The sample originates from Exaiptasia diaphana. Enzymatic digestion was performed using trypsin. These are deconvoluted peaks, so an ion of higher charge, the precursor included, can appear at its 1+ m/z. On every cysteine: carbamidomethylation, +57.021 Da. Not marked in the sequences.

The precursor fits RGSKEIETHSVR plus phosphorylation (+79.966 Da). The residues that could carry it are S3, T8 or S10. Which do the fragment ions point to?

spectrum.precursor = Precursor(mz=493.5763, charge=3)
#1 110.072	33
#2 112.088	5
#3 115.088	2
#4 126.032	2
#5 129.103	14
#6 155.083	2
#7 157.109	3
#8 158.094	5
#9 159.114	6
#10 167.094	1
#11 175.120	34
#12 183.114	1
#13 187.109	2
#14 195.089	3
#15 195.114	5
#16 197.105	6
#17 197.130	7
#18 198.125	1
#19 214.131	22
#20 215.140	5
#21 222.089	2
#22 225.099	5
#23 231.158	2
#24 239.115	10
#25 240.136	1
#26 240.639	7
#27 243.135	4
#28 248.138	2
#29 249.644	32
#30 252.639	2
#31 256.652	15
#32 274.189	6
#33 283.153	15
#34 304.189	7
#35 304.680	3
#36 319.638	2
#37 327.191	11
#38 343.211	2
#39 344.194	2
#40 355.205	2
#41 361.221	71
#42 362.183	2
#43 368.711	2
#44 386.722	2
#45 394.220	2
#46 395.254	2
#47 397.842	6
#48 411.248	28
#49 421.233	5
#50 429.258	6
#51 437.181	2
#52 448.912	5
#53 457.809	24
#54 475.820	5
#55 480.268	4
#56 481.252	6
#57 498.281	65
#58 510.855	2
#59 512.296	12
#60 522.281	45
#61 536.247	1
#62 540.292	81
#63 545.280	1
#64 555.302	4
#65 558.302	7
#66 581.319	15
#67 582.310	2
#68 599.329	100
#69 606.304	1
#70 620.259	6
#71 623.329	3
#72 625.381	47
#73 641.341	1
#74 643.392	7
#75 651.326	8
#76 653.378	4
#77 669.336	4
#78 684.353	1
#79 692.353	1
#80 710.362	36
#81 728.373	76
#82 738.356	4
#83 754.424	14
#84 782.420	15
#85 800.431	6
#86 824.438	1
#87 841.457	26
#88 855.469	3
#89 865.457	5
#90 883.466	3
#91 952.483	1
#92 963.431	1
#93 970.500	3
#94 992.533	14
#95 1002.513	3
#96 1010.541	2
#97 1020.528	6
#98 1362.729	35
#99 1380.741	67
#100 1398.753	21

Site assignment: S3 (RGS[Phospho]KEIETHSVR). The ion evidence from y5 at 599.329, y6 at 728.373 and y7 at 841.457 matches a modified S3 and not a modification on T8. The assignment to S3 agrees with y3 at 361.221, y5 at 599.329 and y6 at 728.373, while the assignment to S10 does not.

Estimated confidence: near certain, 99%
Explained peaks: 599.33 (y5) | 540.29 (b5-H3PO4) | 728.37 (y6) | 361.22 (y3) | 498.28 (y4) | 710.36 (y6-H2O) | 175.12 (y1) | 110.07 (Imm-H) | 249.64 (y4^2) | 411.25 (b4-H3PO4) | 841.46 (y7) | 214.13 (b2) | 782.42 (b7-H3PO4) | 283.15 (b3-H3PO4) | 581.32 (y5-H2O) | 327.19 (b6-H3PO4^2) | 239.12 (TH internal) | 240.64 (y4-H2O^2) | 1020.53 (b9-H3PO4) | 481.25 (y4-NH3) | 159.11 (SV-CO internal) | 620.26 (b5-H2O) | 197.11 (b2-NH3) | 274.19 (y2) | 215.14 (EI-CO internal) | 225.10 (HS internal) | 421.23 (y7^2) | 112.09 (Imm-R-NH3) | 158.09 (y1-NH3) | 653.38 (b6-H3PO4) | 480.27 (y4-H2O) | 243.14 (EI internal) | 157.11 (y1-H2O) | 883.47 (b8-H3PO4) | 970.50 (y8) | 319.64 (b5^2) | 187.11 (SV internal) | 343.21 (y3-H2O) | 344.19 (y3-NH3) | 824.44 (y7-NH3) | 963.43 (b8-H2O) | 952.48 (y8-H2O)